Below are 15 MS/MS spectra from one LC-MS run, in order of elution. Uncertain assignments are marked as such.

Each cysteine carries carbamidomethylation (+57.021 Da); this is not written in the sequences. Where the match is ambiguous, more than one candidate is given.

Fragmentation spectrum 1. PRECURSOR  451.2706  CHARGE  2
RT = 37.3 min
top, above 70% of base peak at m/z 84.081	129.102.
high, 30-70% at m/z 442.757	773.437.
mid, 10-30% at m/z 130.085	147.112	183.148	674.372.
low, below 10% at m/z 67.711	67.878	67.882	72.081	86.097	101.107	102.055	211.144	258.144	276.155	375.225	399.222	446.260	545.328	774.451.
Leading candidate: KVEVAVEK [0.99]
Taxon: Pseudomonas putida
Annotation: y(1)-H2O at 129.102 | immonium K-NH3 at 84.081 | parent-NH3++ at 442.757 | y(7) at 773.437 | y(6) at 674.372 | y(1) at 147.112 | y(1)-NH3 at 130.085 | y(2)-H2O at 258.144 | y(2) at 276.155 | int. VEVA at 399.222 | immonium V at 72.081 | a(1) at 101.107 | immonium E at 102.055 | y(5) at 545.328 | y(4) at 446.260 | y(3) at 375.225 | b(2)-NH3 at 211.144

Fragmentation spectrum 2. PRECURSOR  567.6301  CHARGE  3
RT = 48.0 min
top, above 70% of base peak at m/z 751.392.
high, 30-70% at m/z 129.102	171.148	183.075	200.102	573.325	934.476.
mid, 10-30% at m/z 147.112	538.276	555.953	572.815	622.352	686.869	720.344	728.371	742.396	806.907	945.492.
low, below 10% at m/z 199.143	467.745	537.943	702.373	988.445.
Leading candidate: AQEEVAKDKEGLVER [0.99]
Taxon: Pseudomonas putida
Annotation: y(13)++ at 751.392 | b(2) at 200.102 | y(5) at 573.325 | b(2)-NH3 at 183.075 | y(12)++ at 686.869 | y(11)++ at 622.352 | y(10)++ at 572.815 | y(8) at 945.492 | y(14)-NH3++ at 806.907 | y(6) at 702.373

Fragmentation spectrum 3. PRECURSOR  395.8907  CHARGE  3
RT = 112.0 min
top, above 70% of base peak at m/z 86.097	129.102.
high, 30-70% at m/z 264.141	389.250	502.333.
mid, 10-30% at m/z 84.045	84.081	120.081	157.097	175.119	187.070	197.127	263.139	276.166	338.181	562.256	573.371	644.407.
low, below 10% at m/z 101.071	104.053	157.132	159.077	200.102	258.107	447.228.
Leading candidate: GVDAAQAALLTR [0.95]; AVDAGQAALLTR [0.05]
Different peptides fit this precursor.
Taxon: Pseudomonas putida
Annotation under the best match: a(2) at 129.102 | immonium L/I at 86.097 | y(4) at 502.333 | y(3) at 389.250 | y(1) at 175.119 | y(6) at 644.407 | y(5) at 573.371 | b(2) at 157.097 | int. DA at 187.070 | immonium Q-NH3 at 84.045 | y(2) at 276.166 | int. DA-CO at 159.077 | int. AQ at 200.102 | int. DAA at 258.107 | immonium Q at 101.071

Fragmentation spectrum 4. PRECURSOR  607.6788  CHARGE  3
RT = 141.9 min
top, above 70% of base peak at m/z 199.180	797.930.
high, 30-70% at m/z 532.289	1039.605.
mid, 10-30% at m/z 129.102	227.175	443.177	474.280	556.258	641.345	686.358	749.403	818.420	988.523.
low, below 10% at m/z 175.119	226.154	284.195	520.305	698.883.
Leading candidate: IIPTDELPKKPDWIR [0.99]
Taxon: Pseudomonas putida
Annotation: y(13)++ at 797.930 | a(2) at 199.180 | y(13)+++ at 532.289 | y(8) at 1039.605 | y(5) at 686.358 | b(2) at 227.175 | y(12)++ at 749.403 | int. PTDE at 443.177 | y(3) at 474.280 | int. PTDEL at 556.258 | y(11)++ at 698.883 | int. PK at 226.154 | y(8)++ at 520.305 | y(1) at 175.119

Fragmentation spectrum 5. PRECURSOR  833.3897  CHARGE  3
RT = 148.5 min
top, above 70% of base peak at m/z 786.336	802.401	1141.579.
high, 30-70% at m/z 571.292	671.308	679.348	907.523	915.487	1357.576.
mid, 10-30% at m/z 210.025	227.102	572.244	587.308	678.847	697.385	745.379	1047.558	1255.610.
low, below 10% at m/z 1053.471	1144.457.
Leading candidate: HGYDVVDPTCVNPELGGEAALER [0.90]
Taxon: Pseudomonas putida
Annotation: y(11) at 1141.579 | b(7) at 786.336 | y(8) at 802.401 | y(9) at 915.487 | b(6) at 671.308 | y(11)++ at 571.292 | b(12) at 1357.576 | int. PE at 227.102 | y(12) at 1255.610 | b(5) at 572.244 | y(7) at 745.379 | b(10) at 1144.457

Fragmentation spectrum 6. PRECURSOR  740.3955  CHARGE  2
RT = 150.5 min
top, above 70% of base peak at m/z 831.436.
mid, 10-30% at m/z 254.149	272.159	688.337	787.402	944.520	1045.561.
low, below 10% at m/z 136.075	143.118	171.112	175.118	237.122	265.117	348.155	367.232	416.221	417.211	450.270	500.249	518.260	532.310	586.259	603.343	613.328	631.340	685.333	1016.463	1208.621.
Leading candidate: GLTYTLPMASAQVK [0.99]
Taxon: Pseudomonas putida
Annotation: y(8) at 831.436 | y(10) at 1045.561 | b(3) at 272.159 | y(9) at 944.520 | b(3)-H2O at 254.149 | int. TY-CO at 237.122 | b(2) at 171.112 | b(5)-H2O at 518.260 | a(2) at 143.118 | y(6) at 603.343 | y(8)++ at 416.221 | immonium Y at 136.075 | int. PMASAQ at 586.259 | y(11) at 1208.621 | b(6)-H2O at 631.340 | int. TY at 265.117 | y(5) at 532.310 | b(4)-H2O at 417.211

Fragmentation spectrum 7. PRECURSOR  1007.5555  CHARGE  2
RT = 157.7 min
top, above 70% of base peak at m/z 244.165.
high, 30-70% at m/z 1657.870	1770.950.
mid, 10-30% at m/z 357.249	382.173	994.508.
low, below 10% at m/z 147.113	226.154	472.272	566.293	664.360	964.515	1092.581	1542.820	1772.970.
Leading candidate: AFYLAQSGRPGPVVVDIPK [0.90]
Taxon: Pseudomonas putida
Annotation: y(2) at 244.165 | b(16) at 1657.870 | b(17) at 1770.950 | y(3) at 357.249 | b(9) at 994.508 | b(3) at 382.173 | y(2)-H2O at 226.154 | y(1) at 147.113 | b(5) at 566.293 | y(4) at 472.272 | b(15) at 1542.820

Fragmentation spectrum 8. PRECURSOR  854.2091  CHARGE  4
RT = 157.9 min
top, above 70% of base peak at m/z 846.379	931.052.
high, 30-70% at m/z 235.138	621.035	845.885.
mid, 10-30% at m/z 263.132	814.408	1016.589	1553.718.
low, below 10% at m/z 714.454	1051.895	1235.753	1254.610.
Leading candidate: VYLEAHTPLDDQGNPSVVDKHTAVINALLKR [0.60]
Annotation: y(17)++ at 931.052 | y(17)+++ at 621.035 | b(14) at 1553.718 | y(19)++ at 1016.589 | b(7) at 814.408 | y(11) at 1235.753 | y(6) at 714.454 | b(11) at 1254.610

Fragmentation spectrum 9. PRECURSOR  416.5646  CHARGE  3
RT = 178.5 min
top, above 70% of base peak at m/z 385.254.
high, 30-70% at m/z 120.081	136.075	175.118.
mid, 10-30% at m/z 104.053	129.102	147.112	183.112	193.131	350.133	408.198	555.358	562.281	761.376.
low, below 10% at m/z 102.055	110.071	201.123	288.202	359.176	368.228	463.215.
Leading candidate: ADYLVMAVPLR [0.99]
Taxon: Pseudomonas putida
Annotation: y(3) at 385.254 | y(1) at 175.118 | immonium Y at 136.075 | immonium M at 104.053 | y(5) at 555.358 | b(3) at 350.133 | y(3)++ at 193.131 | b(5) at 562.281 | y(3)-NH3 at 368.228 | b(4) at 463.215 | y(2) at 288.202

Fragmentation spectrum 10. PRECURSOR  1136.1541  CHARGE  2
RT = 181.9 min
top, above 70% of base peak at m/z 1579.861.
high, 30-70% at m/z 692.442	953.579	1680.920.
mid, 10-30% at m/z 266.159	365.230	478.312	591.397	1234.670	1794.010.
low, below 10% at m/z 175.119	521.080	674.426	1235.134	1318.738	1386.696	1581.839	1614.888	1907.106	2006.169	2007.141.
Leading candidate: HKVILTPLAETDPAALVLVDR [0.90]
Taxon: Pseudomonas putida
Annotation: y(15) at 1579.861 | b(6) at 692.442 | y(9) at 953.579 | y(16) at 1680.920 | b(5) at 591.397 | b(2) at 266.159 | b(3) at 365.230 | y(17) at 1794.010 | b(4) at 478.312 | y(19) at 2006.169 | y(18) at 1907.106 | b(6)-H2O at 674.426 | y(1) at 175.119 | b(12) at 1318.738

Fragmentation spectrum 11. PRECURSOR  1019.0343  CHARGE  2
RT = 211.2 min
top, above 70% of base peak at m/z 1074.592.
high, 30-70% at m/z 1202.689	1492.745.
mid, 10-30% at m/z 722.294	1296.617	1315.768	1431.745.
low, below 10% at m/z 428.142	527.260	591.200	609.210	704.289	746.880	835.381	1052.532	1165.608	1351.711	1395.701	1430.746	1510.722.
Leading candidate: SGADDYLLKPFALSELAAR [0.40]; SGADDYLIKPFALSELAAR [0.15]
Leucine and isoleucine cannot be told apart here.
Annotation under the best match: y(10) at 1074.592 | y(11) at 1202.689 | y(12) at 1315.768 | b(7) at 722.294 | b(8) at 835.381 | b(6) at 609.210 | b(7)-H2O at 704.289 | b(6)-H2O at 591.200 | b(5)-H2O at 428.142

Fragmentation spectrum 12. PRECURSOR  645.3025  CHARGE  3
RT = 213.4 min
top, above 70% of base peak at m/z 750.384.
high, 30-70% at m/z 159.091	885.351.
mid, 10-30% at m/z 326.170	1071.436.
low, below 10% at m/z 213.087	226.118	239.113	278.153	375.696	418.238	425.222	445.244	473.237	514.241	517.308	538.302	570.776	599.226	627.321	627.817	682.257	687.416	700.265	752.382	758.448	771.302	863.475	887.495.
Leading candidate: THDMNTANWIPDLFMK [0.99]
Taxon: Pseudomonas putida
Annotation: y(6) at 750.384 | immonium W at 159.091 | b(8) at 885.351 | int. IPD at 326.170 | b(9) at 1071.436 | y(6)++ at 375.696 | y(4) at 538.302 | y(7) at 863.475 | b(6) at 700.265 | int. PDLF at 473.237 | b(2) at 239.113 | b(7) at 771.302 | int. PD at 213.087 | y(3) at 425.222 | b(6)-H2O at 682.257 | b(5) at 599.226 | y(2) at 278.153

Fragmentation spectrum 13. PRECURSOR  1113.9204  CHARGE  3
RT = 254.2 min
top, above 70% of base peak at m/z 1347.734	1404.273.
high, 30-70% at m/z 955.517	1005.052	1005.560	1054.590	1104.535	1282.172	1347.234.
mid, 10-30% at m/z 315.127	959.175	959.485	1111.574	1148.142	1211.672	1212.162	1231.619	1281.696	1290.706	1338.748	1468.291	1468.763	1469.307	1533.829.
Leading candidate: MPLRVFNMNKPGALLNIVVGGAEGTLIEEGEA [0.60]
Annotation: b(26)++ M+1 at 1347.734 | b(19)++ at 1054.590 | b(18)++ M+1 at 1005.560 | b(25)-NH3++ at 1282.172 | b(17)++ at 955.517 | b(26)++ at 1347.234 | b(18)++ at 1005.052 | b(25)++ at 1290.706 | b(25)-H2O++ at 1281.696 | b(10) at 1231.619 | b(26)-NH3++ at 1338.748 | b(23)++ at 1211.672 | b(28)++ at 1468.291 | int. GGAE at 315.127

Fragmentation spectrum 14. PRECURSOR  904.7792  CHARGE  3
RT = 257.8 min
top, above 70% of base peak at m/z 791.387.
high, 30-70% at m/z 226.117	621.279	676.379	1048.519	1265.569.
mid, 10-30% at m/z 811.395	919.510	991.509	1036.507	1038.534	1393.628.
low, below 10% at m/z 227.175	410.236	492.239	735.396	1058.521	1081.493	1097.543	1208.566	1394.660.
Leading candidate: LAPQPGELLWDVGAGCGSIGIEWMR [0.90]
Taxon: Pseudomonas putida
Annotation: y(6) at 791.387 | int. PQ at 226.117 | y(11) at 1265.569 | y(9) at 1048.519 | y(4) at 621.279 | y(13) at 1393.628 | b(9) at 919.510 | y(8) at 991.509 | y(3) at 492.239 | y(10) at 1208.566 | int. LL at 227.175 | b(4) at 410.236

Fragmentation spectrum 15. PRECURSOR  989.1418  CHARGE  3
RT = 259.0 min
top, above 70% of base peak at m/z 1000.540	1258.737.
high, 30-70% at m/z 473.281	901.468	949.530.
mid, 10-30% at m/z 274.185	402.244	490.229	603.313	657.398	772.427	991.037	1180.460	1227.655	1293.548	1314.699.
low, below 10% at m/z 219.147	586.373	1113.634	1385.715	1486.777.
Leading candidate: FVQDICGCEALWTASNIVEDAIAQVR [0.99]
Taxon: Pseudomonas putida
Annotation: y(9) at 1000.540 | y(8) at 901.468 | y(4) at 473.281 | y(6) at 657.398 | b(11) at 1293.548 | y(7) at 772.427 | y(12) at 1314.699 | b(4) at 490.229 | y(3) at 402.244 | y(2) at 274.185 | b(5) at 603.313 | b(10) at 1180.460 | y(11) at 1227.655 | y(10) at 1113.634 | y(5) at 586.373 | y(14) at 1486.777 | y(13) at 1385.715 | a(2) at 219.147

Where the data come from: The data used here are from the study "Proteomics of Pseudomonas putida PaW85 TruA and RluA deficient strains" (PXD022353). The sample under study is from Pseudomonas putida KT2440. The study asks how loss of the tRNA pseudouridine synthases TruA or RluA changes the proteome of Pseudomonas putida, in relation to an elevated mutation frequency. Wild-type, truA deletion and rluA deletion strains were grown in three independent cultures each to mid-log phase and compared by label-free whole-cell proteomics. The sample: strain: PaW85 (KT2440 isogenic); material: whole cells; genotype: rluA deletion; medium: M9 glucose + casamino acids; time: mid-log phase. Digestion enzyme: trypsin. Note that the instrument was LTQ Orbitrap XL.